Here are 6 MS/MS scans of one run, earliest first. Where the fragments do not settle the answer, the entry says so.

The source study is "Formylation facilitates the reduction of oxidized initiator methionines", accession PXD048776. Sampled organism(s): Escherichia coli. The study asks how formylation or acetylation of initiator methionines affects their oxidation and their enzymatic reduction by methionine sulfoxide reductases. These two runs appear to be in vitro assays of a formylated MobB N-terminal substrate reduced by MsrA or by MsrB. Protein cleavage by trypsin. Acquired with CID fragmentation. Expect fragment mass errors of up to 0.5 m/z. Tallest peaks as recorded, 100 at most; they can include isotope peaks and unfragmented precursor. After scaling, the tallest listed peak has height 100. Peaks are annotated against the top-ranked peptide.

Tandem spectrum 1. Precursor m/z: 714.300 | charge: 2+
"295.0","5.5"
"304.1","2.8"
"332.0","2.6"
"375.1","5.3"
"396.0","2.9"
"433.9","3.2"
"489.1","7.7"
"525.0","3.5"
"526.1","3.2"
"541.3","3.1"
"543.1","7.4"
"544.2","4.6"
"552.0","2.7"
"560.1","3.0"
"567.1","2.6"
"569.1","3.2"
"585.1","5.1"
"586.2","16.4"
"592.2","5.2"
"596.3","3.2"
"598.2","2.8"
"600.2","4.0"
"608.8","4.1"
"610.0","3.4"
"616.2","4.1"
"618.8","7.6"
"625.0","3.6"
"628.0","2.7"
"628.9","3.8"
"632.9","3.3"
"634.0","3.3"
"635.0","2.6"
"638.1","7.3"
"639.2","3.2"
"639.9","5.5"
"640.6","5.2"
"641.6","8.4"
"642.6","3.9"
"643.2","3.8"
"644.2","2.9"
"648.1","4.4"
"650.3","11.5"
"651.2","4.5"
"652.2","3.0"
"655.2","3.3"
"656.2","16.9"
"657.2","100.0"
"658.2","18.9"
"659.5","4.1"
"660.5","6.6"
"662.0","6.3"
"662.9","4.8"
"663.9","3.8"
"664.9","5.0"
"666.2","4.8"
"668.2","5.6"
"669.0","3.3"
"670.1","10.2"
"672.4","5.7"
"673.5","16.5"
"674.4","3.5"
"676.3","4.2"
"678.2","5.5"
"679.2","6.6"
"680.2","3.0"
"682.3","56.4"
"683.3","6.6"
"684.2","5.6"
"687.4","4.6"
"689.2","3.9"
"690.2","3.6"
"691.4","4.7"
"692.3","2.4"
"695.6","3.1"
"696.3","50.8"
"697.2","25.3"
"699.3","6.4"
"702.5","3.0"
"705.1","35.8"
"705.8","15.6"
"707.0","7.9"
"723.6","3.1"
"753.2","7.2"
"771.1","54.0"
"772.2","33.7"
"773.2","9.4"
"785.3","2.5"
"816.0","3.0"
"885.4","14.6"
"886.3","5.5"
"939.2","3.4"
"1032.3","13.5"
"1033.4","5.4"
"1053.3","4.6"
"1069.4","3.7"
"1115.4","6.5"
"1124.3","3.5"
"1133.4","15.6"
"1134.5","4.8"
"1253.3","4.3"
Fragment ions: 657.2 y6, 771.1 b6, 705.1 prec-H2O++, 772.2 y7, 658.2 y6 M+1, 656.2 b5, 1133.4 y10, 885.4 y8, 1032.3 y9, 773.2 y7 M+1, 489.1 y4, 543.1 b4, 638.1 b5-H2O, 753.2 b6-H2O, 1115.4 y10-H2O, 886.3 y8 M+1, 295.0 b2, 1033.4 y9 M+1, 375.1 y3, 1134.5 y10 M+1, 1053.3 b9, 1253.3 b11, 1124.3 b10, 525.0 b4-H2O, 939.2 b8, 396.0 b3, 304.1 y2
Assignment: M[Dioxidation]MTM[Oxidation]LDPANAER - moderate, 75%; or MM[Dioxidation]TM[Oxidation]LDPANAER - very weak, 15%
From protein: UPF0304 protein YfbU (yfbU, Q8XCV1)
Measured neutral mass: 1426.585 Da

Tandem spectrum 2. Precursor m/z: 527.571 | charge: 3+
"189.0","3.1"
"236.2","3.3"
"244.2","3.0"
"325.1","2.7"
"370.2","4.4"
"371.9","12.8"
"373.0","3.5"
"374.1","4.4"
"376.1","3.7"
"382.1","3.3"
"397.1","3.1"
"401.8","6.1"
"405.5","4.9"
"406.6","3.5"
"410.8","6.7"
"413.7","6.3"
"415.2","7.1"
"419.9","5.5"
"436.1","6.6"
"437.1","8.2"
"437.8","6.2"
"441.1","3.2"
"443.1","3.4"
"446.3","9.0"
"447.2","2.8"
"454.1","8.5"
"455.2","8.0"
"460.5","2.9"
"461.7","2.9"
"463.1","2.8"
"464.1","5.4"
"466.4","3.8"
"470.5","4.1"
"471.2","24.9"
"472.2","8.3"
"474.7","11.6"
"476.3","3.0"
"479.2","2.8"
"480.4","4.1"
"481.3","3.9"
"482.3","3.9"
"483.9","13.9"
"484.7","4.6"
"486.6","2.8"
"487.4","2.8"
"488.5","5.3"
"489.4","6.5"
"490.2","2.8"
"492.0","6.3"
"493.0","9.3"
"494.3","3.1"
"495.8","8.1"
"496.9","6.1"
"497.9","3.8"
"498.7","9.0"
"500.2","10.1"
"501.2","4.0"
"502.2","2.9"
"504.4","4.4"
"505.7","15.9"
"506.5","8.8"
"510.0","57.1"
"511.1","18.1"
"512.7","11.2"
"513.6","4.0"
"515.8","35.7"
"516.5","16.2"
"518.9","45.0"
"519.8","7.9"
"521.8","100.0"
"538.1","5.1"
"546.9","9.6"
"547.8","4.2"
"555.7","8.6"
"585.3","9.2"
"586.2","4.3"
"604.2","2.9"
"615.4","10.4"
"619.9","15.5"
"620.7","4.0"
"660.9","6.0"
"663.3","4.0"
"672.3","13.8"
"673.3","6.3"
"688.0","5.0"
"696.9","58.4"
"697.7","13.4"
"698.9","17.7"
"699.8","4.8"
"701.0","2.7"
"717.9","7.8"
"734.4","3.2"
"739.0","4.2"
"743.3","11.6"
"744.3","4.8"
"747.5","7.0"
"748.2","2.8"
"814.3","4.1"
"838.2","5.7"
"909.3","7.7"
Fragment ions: 521.8 prec-H2O+++, 696.9 y12++, 471.2 y4, 672.3 y6, 743.3 y7, 615.4 y11++, 546.9 b10-H2O++, 585.3 y5, 498.7 b9++ or y13+++, 446.3 b8-H2O++, 555.7 b10++, 454.1 y4-NH3, 472.2 y4 M+1, 909.3 b8, 673.3 y6 M+1, 838.2 b7, 744.3 y7 M+1, 374.1 y3, 814.3 y8, 189.0 b2
Assignment: STM[Dioxidation]DHYAASNPLNK - strong, 90%
From protein: Cytochrome bd-I ubiquinol oxidase subunit 2 (cydB, P0ABK4)
Measured neutral mass: 1579.691 Da

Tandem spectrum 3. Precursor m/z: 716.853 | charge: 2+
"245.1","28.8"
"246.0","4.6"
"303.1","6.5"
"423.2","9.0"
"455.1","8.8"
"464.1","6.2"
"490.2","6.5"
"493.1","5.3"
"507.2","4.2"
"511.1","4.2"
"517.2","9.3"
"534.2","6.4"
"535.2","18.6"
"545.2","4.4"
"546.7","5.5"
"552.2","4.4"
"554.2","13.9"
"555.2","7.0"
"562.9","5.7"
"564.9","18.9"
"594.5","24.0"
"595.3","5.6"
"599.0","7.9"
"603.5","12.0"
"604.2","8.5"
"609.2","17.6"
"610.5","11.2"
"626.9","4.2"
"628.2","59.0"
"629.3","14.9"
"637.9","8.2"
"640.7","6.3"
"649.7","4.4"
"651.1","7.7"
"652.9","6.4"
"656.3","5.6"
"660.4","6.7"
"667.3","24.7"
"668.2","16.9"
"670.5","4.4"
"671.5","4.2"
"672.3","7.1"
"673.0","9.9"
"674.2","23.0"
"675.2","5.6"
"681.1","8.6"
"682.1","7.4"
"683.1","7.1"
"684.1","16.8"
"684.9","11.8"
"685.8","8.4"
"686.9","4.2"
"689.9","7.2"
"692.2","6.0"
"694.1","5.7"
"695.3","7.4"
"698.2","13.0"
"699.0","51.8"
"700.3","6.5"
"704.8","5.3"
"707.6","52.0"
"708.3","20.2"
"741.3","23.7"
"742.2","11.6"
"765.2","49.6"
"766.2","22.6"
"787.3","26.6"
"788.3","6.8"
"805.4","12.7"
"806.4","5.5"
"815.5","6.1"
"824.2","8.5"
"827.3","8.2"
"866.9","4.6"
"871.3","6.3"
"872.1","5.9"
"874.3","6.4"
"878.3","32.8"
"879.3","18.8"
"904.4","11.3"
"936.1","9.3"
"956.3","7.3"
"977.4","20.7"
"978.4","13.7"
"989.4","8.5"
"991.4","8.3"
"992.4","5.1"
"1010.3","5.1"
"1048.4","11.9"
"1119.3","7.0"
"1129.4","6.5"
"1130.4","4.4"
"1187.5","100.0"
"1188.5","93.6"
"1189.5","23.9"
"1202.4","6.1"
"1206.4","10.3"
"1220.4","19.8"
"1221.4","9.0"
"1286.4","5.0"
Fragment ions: 707.6 prec-H2O++, 1220.4 y9, 535.2 y4-NH3, 609.2 y5, 1221.4 y9 M+1, 423.2 y3, 824.2 b6, 827.3 y6, 660.4 y10++, 534.2 y4-H2O, 1010.3 b8, 552.2 y4
Assignment: IVTYEW[Dioxidation]GEYLK - weak, 40%; or none of these - weak, 60%
Measured neutral mass: 1431.691 Da

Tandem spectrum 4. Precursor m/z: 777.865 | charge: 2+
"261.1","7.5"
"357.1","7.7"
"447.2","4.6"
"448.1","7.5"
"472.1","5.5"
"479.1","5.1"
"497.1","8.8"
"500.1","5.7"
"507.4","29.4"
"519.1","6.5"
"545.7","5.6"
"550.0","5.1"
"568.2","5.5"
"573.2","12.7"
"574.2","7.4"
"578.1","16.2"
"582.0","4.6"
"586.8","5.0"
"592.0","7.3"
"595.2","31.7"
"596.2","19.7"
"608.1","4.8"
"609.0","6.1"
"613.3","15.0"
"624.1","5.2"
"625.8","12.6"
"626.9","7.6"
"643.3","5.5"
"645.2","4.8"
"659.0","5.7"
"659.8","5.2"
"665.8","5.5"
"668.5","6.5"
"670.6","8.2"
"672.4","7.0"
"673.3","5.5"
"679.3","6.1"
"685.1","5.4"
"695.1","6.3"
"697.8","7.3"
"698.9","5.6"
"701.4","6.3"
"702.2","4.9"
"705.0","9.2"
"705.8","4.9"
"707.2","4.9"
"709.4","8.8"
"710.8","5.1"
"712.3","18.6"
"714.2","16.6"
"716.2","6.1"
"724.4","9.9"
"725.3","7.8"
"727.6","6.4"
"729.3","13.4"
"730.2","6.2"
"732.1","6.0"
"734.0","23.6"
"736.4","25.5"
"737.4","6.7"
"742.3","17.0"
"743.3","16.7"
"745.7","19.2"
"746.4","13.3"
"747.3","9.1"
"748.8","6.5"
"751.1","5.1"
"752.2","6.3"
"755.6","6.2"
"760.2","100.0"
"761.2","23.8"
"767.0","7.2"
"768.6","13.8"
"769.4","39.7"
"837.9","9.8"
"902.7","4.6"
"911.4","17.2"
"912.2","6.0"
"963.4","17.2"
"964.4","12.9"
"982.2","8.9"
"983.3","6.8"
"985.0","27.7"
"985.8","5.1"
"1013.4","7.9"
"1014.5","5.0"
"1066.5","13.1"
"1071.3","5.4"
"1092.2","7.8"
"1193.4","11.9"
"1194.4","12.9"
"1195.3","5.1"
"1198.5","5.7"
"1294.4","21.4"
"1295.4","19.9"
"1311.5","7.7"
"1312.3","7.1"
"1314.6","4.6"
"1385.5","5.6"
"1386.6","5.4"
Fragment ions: 1294.4 y11, 1295.4 y11 M+1, 963.4 y8, 573.2 y5, 1193.4 y10, 982.2 b8, 357.1 y3, 1311.5 b11, 261.1 b2, 1312.3 b11 M+1, 672.4 y6, 983.3 b8 M+1, 752.2 b6, 1198.5 b10, 472.1 y4
Assignment: M[Oxidation]ITTEC[Carbamidomethyl]MVTDLPK - very strong, 99%
From protein: Chaperonin GroEL (groEL, P0A6F7)
Measured neutral mass: 1553.715 Da

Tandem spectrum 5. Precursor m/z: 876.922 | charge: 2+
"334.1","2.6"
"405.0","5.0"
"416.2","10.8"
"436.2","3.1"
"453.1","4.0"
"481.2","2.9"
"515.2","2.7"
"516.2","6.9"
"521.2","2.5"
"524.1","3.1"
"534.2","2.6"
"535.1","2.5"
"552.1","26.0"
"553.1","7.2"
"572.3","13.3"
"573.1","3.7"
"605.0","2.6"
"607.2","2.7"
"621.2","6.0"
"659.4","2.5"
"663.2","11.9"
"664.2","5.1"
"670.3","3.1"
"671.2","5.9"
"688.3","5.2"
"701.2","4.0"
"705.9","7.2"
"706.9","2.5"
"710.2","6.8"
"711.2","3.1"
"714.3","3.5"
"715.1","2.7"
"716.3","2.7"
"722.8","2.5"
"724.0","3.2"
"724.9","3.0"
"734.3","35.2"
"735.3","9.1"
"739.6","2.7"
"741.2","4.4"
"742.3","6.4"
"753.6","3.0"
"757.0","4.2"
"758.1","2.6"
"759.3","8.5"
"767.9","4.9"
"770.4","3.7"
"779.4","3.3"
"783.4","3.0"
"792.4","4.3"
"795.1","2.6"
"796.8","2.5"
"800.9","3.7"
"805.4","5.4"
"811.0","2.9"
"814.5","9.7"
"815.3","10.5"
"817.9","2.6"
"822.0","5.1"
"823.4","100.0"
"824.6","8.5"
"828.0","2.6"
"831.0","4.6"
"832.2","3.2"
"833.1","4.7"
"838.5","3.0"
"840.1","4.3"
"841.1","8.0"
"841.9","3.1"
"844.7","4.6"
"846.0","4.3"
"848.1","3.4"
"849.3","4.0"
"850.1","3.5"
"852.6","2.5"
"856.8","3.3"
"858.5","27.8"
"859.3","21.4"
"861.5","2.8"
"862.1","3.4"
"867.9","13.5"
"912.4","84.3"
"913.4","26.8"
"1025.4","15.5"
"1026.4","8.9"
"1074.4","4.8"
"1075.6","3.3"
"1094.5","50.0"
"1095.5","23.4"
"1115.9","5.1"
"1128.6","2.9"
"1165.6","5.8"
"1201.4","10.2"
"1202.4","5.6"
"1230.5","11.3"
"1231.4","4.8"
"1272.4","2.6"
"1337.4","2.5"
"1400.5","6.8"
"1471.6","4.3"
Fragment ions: none made
Assignment: no confident match
Measured neutral mass: 1751.829 Da

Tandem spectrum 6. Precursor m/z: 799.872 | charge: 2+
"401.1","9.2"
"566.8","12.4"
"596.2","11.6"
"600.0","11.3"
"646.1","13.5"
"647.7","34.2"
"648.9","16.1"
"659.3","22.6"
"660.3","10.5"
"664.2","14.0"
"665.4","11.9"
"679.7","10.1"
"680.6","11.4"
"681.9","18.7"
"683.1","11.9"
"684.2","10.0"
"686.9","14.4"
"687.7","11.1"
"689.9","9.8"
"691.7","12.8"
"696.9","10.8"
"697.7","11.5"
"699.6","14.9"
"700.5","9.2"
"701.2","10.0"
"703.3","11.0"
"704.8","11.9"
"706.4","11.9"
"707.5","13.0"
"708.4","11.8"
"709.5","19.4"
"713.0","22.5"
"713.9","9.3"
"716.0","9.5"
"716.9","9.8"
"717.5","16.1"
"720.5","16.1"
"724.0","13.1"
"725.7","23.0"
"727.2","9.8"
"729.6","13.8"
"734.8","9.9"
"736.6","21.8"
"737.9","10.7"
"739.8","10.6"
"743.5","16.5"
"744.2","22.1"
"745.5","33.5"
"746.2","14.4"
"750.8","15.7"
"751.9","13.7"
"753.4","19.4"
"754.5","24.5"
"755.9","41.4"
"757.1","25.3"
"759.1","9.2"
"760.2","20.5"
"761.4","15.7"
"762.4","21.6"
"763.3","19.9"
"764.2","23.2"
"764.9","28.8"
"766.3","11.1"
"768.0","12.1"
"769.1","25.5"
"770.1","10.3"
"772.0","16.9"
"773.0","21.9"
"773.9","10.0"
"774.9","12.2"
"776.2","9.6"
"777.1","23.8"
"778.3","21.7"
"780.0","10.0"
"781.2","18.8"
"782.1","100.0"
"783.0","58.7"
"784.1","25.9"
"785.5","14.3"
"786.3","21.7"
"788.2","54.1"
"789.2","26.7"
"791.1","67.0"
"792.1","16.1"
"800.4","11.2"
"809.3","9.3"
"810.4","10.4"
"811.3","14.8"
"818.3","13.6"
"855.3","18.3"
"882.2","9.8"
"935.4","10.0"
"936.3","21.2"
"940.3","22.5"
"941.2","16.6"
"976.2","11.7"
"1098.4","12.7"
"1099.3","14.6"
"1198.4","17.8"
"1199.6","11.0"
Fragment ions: none made
Assignment: no peptide assigned
Measured neutral mass: 1597.729 Da